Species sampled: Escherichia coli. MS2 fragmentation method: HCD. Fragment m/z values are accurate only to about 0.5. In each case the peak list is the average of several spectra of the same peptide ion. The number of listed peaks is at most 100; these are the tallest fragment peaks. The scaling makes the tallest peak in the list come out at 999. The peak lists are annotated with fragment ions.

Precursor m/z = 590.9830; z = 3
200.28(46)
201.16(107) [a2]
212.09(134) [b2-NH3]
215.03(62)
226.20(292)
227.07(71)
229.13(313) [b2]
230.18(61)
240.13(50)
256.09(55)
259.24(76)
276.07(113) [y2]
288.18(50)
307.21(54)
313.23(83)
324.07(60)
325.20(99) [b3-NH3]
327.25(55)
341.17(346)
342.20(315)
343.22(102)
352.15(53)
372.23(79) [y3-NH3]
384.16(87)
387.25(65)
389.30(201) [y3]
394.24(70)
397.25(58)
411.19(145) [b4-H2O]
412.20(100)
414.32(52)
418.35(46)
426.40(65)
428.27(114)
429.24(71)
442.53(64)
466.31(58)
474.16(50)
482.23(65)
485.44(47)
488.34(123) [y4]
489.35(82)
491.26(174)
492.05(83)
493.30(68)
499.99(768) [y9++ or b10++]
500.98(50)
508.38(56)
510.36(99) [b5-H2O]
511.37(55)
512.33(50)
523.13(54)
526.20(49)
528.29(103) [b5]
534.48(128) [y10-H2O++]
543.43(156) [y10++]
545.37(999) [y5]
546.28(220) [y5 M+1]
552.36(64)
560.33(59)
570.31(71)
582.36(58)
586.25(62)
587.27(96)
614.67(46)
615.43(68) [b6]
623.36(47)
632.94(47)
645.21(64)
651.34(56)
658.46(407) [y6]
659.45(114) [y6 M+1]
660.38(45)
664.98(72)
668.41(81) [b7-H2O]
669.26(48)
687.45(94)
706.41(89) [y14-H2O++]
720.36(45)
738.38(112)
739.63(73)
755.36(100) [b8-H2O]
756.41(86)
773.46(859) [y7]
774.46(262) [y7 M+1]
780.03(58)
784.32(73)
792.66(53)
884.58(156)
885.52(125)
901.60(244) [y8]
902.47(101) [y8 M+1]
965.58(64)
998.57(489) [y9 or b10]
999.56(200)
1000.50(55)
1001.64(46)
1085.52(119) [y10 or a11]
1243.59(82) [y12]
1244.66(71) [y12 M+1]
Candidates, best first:
  NNLSVSASPQDIGVLTR, 99%
PTMs: none
Molecular formula: C74H127N23O27
Calculated monoisotopic mass: 1769.9272 Da
Matched intensity: 55%
Organism: Escherichia coli